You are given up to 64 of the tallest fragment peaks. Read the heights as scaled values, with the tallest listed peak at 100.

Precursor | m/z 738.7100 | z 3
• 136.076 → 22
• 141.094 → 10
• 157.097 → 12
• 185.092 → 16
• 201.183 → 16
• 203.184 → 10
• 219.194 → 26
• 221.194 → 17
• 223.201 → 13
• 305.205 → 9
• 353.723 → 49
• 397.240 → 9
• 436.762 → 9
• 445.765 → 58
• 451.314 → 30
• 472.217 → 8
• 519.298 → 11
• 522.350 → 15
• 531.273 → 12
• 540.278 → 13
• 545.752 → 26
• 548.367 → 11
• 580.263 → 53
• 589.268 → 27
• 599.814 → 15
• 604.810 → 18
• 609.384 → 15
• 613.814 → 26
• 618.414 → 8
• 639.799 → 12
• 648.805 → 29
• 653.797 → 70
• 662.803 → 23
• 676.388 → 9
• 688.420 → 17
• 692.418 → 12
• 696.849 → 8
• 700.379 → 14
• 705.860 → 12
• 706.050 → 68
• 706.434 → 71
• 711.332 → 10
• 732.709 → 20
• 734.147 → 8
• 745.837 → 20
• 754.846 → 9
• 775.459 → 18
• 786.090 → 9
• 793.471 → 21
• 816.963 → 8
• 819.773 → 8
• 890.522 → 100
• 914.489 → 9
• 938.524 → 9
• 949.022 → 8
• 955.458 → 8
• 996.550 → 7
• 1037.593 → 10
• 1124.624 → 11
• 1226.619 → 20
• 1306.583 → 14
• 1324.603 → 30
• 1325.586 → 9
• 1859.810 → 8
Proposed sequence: [+304.2054]-RNSS[+79.9663]NFSFPSPSAK[+304.2054], 65% or [+304.2054]-RNS[+79.9663]SNFSFPSPSAK[+304.2054], 35%
Too few site-determining ions to place the modification firmly.
Fragment ions, taking the likeliest candidate:
• 136.076 → 22 [none]
• 141.094 → 10 [none]
• 157.097 → 12 [int(PS-CO)]
• 185.092 → 16 [int(PS)]
• 201.183 → 16 [none]
• 203.184 → 10 [none]
• 219.194 → 26 [none]
• 221.194 → 17 [none]
• 223.201 → 13 [none]
• 305.205 → 9 [none]
• 353.723 → 49 [y4(2+)]
• 397.240 → 9 [y5(2+)]
• 436.762 → 9 [y6-H2O(2+)]
• 445.765 → 58 [y6(2+)]
• 451.314 → 30 [y1]
• 472.217 → 8 [b5(2+)]
• 519.298 → 11 [y7(2+)]
• 522.350 → 15 [y2]
• 531.273 → 12 [none]
• 540.278 → 13 [b7-H3PO4(2+)]
• 545.752 → 26 [b6(2+)]
• 548.367 → 11 [none]
• 580.263 → 53 [b7-H2O(2+)]
• 589.268 → 27 [b7(2+)]
• 599.814 → 15 [none]
• 604.810 → 18 [none]
• 609.384 → 15 [y3]
• 613.814 → 26 [b8-H3PO4(2+)]
• 618.414 → 8 [none]
• 639.799 → 12 [none]
• 648.805 → 29 [none]
• 653.797 → 70 [b8-H2O(2+)]
• 662.803 → 23 [b8(2+)]
• 676.388 → 9 [none]
• 688.420 → 17 [y4-H2O]
• 692.418 → 12 [none]
• 696.849 → 8 [none]
• 700.379 → 14 [none]
• 705.860 → 12 [b10-H3PO4(2+)]
• 706.050 → 68 [prec-H3PO4(3+)]
• 706.434 → 71 [y4]
• 711.332 → 10 [b9(2+)]
• 732.709 → 20 [prec-H2O(3+)]
• 734.147 → 8 [none]
• 745.837 → 20 [b10-H2O(2+)]
• 754.846 → 9 [b10(2+)]
• 775.459 → 18 [y5-H2O]
• 786.090 → 9 [none]
• 793.471 → 21 [y5]
• 816.963 → 8 [none]
• 819.773 → 8 [none]
• 890.522 → 100 [y6]
• 914.489 → 9 [none]
• 938.524 → 9 [none]
• 949.022 → 8 [none]
• 955.458 → 8 [none]
• 996.550 → 7 [none]
• 1037.593 → 10 [y7]
• 1124.624 → 11 [y8]
• 1226.619 → 20 [b8-H3PO4]
• 1306.583 → 14 [b8-H2O]
• 1324.603 → 30 [b8]
• 1325.586 → 9 [b8 13C]
• 1859.810 → 8 [none]

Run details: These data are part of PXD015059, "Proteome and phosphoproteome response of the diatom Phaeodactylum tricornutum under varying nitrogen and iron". Source species: Phaeodactylum tricornutum. The mass spectrometer used for acquisition was LTQ Orbitrap Velos.